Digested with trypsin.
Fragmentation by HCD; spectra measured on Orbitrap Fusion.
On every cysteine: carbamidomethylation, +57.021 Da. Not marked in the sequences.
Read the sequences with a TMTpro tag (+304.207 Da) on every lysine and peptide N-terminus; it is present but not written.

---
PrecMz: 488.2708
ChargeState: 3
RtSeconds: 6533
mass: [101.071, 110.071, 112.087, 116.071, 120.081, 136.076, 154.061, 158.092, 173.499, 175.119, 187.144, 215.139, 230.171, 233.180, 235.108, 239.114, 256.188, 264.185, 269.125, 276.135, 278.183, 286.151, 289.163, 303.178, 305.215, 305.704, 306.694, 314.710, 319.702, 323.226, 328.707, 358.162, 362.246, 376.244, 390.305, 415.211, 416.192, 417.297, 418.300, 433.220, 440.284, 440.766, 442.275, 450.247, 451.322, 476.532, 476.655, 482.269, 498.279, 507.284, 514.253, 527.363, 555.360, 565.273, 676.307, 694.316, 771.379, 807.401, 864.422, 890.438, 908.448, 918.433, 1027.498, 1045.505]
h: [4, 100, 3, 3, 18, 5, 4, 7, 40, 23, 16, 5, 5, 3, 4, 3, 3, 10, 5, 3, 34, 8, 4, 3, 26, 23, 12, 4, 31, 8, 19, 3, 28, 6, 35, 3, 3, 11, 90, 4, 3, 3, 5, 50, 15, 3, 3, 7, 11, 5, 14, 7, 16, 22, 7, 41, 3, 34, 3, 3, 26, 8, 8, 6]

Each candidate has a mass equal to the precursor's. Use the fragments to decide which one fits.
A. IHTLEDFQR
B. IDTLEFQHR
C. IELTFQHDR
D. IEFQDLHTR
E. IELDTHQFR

Candidate A. Matched fragment ions of the b and y series: 13 for A, 4 for B, 3 for C, 3 for D and 5 for E.

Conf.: very high
Assignments:
110.07	immonium H
418.30	b(1)
450.25	y(3)
694.32	y(5)
390.31	a(1)
807.40	y(6)
278.18	b(2)^2
319.70	b(3)-18^2
305.22	tag ion
908.45	y(7)
175.12	y(1)
565.27	y(4)
328.71	b(3)^2
120.08	immonium F
187.14	int. TL-28
555.36	b(2)
514.25	y(8)-18^2
498.28	b(6)-18^2
1027.50	y(8)-18
286.15	y(2)-17
676.31	y(5)-18
158.09	y(1)-17
482.27	parent-18^3
527.36	a(2)
1045.51	y(8)
376.24	b(4)-18^2
215.14	int. TL
507.28	b(6)^2
101.07	immonium Q
433.22	y(3)-17
358.16	int. LED
239.11	int. HT
303.18	y(2)
112.09	immonium R-17
890.44	y(7)-18
440.77	b(5)-18^2
276.14	int. FQ